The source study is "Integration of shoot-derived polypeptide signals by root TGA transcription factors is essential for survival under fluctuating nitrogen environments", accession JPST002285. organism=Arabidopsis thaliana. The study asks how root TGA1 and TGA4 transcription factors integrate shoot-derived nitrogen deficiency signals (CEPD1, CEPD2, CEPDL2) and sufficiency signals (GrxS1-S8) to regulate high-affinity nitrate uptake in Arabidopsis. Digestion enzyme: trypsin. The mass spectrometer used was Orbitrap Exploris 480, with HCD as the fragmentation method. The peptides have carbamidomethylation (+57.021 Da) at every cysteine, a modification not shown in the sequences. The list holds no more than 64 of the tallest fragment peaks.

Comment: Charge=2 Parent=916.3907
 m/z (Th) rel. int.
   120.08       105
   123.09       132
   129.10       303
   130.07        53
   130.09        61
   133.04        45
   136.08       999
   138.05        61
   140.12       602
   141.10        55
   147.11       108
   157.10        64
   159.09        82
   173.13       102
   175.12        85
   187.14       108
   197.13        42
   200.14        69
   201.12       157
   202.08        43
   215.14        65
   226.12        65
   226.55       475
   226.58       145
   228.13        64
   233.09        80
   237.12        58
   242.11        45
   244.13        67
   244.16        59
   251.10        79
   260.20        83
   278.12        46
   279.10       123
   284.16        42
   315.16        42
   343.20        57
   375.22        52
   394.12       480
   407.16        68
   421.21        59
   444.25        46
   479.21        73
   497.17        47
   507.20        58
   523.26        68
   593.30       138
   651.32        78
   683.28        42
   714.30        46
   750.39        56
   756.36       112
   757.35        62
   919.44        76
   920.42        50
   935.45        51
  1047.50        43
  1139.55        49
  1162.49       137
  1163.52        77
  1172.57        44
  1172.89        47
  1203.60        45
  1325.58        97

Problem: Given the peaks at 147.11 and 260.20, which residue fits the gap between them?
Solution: Spacing 113.09 -> leucine or isoleucine (L/I), residue mass 113.08.

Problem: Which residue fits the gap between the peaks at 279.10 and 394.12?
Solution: Difference 115.02, in line with aspartate (D) (residue mass 115.03).

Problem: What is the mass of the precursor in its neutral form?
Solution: Multiplying (m/z − 1.00728) by 2 gives a neutral mass of 1830.767 Da.

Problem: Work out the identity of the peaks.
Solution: y1-H2O at 129.10, y1-NH3 at 130.09, Imm-Y at 136.08, y1 at 147.11, a2 at 251.10, y2 at 260.20, b2 at 279.10, y3 at 375.22, b3 at 394.12, a4 at 479.21, b4 at 507.20, y5 at 593.30, y6 at 756.36, y7 at 919.44, y9 at 1162.49, y10 at 1325.58

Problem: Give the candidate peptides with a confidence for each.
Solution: YDDLYDQYYSMDIK
Confidence: 0.99